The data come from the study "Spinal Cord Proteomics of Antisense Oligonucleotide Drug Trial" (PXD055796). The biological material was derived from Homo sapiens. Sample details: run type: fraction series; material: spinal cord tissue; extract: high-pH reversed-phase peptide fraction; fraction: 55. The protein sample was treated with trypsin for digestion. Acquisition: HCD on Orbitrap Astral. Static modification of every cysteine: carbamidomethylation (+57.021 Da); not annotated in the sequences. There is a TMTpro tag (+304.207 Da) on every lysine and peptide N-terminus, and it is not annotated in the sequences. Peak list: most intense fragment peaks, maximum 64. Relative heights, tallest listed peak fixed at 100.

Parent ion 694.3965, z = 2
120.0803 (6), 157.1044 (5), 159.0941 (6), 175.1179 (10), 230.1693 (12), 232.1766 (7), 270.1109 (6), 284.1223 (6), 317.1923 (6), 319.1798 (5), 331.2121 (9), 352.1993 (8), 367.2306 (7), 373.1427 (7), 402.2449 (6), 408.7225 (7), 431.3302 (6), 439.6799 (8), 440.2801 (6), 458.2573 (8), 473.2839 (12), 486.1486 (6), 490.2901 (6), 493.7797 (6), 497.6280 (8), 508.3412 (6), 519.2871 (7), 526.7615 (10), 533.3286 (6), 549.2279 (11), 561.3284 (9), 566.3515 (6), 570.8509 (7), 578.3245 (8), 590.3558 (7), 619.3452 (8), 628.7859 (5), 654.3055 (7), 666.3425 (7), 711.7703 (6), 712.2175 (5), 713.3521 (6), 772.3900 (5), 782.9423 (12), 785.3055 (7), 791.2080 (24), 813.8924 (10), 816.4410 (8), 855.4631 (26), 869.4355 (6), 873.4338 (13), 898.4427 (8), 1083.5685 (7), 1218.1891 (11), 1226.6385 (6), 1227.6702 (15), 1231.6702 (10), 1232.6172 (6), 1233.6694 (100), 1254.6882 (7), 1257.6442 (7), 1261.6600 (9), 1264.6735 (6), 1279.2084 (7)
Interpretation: VEGPEVAAGVR
P(correct): 90%
Alternative assignments: none
PTMs: only the fixed ones | Monoisotopic mass: 1386.7792 Da | Mass error: -0.5 ppm | Explained intensity: 14% | Bonds covered: 7 of 10 | From protein: Periaxin (PRX, Q9BXM0) | Organism: Homo sapiens | Neutral mass: 1386.778 Da | Residues whose order the peaks leave open: V1-E2, P4-E5, G9-V10
What each peak is:
175.1179	y1
331.2121	y3
402.2449	y4
473.2839	y5
855.4631	y9
533.3286	b2
590.3558	b3
816.4410	b5